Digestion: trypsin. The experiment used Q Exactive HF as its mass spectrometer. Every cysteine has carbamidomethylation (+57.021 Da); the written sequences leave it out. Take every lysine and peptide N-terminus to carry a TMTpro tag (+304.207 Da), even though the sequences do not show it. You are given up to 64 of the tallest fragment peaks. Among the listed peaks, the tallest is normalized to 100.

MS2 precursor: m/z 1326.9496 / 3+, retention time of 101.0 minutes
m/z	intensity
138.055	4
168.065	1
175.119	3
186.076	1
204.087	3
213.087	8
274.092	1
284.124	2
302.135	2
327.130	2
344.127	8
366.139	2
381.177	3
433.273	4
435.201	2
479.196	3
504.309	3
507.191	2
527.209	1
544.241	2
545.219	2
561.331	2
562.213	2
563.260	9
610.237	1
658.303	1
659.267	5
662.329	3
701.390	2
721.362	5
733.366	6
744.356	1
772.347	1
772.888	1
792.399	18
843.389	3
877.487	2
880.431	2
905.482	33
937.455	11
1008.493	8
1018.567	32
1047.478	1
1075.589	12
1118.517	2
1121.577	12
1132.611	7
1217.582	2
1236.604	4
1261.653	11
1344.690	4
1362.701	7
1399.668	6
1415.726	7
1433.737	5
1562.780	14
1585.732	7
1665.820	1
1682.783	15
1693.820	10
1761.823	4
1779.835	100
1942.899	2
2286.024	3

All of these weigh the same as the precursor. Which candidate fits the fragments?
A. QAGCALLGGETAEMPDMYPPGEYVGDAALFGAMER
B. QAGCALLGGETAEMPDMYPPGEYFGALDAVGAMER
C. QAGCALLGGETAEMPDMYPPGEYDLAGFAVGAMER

C
Matched b and y fragment ions: 24 for A, 26 for B and 30 for C.

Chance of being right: 0.99
Fragment annotation:
| m/z | ion |
|---|---|
| 175.119 | y(1) |
| 213.087 | int(PD) |
| 284.124 | int(PGE) |
| 302.135 | int(ETA) |
| 344.127 | int(MPD) |
| 381.177 | int(PPGE) |
| 433.273 | b(1) |
| 435.201 | y(3) |
| 504.309 | b(2) |
| 507.191 | int(PDMY) |
| 544.241 | int(PPGEY) |
| 561.331 | b(3) |
| 562.213 | int(PGEYD) |
| 563.260 | y(5) |
| 659.267 | int(PPGEYD) |
| 662.329 | y(6) |
| 721.362 | b(4) |
| 733.366 | y(7) |
| 792.399 | b(5) |
| 877.487 | a(6) |
| 880.431 | y(8) |
| 905.482 | b(6) |
| 937.455 | y(9) |
| 1008.493 | y(10) |
| 1018.567 | b(7) |
| 1075.589 | b(8) |
| 1121.577 | y(11) |
| 1132.611 | b(9) |
| 1236.604 | y(12) |
| 1261.653 | b(10) |
| 1344.690 | b(11)-H2O |
| 1362.701 | b(11) |
| 1399.668 | y(13) |
| 1415.726 | b(12)-H2O |
| 1433.737 | b(12) |
| 1562.780 | b(13) |
| 1585.732 | y(15) |
| 1665.820 | a(14) |
| 1682.783 | y(16) |
| 1693.820 | b(14) |
| 1761.823 | y(17)-H2O |
| 1779.835 | y(17) |
| 1942.899 | y(18) |
| 2286.024 | y(21) |